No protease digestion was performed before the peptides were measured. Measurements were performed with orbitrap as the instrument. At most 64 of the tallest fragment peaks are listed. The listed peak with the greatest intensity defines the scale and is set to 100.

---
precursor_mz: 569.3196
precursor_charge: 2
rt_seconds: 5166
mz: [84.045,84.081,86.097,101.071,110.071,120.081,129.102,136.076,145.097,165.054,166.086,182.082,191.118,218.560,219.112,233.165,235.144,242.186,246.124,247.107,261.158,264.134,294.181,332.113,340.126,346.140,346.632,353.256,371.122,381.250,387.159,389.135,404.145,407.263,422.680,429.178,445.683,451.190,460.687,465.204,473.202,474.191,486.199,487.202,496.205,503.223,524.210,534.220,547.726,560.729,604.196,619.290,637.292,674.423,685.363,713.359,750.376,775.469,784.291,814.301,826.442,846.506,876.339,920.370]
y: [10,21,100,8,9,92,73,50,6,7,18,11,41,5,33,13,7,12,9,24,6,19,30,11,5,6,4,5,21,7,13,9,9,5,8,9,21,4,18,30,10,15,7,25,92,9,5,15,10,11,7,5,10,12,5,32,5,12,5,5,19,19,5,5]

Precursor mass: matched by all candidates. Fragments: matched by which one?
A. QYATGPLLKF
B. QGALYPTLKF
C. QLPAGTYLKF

A = QYATGPLLKF.

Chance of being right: 99%
Peak labels: 166.086 [y1 +F]; 294.181 [y2 +K]; 407.263 [y3 +L]; 674.423 [y6 +GPL]; 775.469 [y7 +T]; 846.506 [y8 +A]; 346.140 [b3-NH3]; 503.223 [b5-H2O]; 713.359 [b7-H2O]; 826.442 [b8-H2O]; 101.071 [a1]; 264.134 [a2]; 381.250 [int(GPLL)]; 84.045 [imm(Q-NH3)]; 84.081 [imm(K-NH3)]; 86.097 [imm(L/I)]; 120.081 [imm(F)]; 136.076 [imm(Y)]